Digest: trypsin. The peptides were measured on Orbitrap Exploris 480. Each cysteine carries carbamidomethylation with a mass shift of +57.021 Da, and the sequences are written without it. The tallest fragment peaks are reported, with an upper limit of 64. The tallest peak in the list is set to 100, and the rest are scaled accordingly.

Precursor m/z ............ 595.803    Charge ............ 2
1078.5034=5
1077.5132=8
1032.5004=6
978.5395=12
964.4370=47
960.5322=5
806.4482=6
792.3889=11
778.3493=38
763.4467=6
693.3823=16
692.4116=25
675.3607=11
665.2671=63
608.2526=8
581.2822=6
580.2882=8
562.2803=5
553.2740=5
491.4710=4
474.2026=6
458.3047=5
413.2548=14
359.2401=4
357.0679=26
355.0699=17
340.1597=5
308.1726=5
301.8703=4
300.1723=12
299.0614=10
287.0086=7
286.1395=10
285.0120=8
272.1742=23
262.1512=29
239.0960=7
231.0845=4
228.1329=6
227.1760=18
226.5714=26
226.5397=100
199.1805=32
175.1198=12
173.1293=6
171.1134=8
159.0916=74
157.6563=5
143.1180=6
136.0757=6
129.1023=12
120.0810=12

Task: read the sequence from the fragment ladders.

The 2+ precursor at m/z 595.803 corresponds to a neutral mass of 1189.591 Da.

In the y series, reading runs from the C-terminus and begins at water plus a proton (19.018):
y1 175.1198: +156.1020 = R
y2 262.1512: +87.0314 = S
y ion 608.2526: +346.1014 = a gap that may be C(+57.02) + W (this step gives no order)
y ion 665.2671: +57.0145 = G
y ion 778.3493: +113.0822 = L/I
y ion 964.4370: +186.0877 = W
y ion 1077.5132: +113.0762 = L/I
Step from the final y ion to the whole peptide (MH+): 113.09 = L/I

Beginning at a proton (1.007), read the b ions from the N-terminus:
b2 227.1760: +226.1687 = a mass that would fit L/I + L/I
b3 413.2548: +186.0788 = W

Together the steps give LLWLG{346.1014}SR, with each open stretch written as its mass. Mass does not tell L from I, so L stands for either.

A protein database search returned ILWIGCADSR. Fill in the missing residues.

C(+57.02)AD weighs 346.095, for the gap of 346.1014.
Total: 1189.591 Da calculated, 1189.591 Da from the precursor.

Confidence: 99%
Ions assigned: [(143.1180, "int IG-CO"), (159.0916, "immonium W"), (171.1134, "int IG"), (175.1198, "y1"), (199.1805, "a2"), (227.1760, "b2"), (262.1512, "y2"), (272.1742, "int LW-CO"), (300.1723, "int LW"), (413.2548, "b3"), (474.2026, "y8-NH3^2"), (608.2526, "y5"), (665.2671, "y6"), (778.3493, "y7"), (964.4370, "y8"), (1077.5132, "y9")]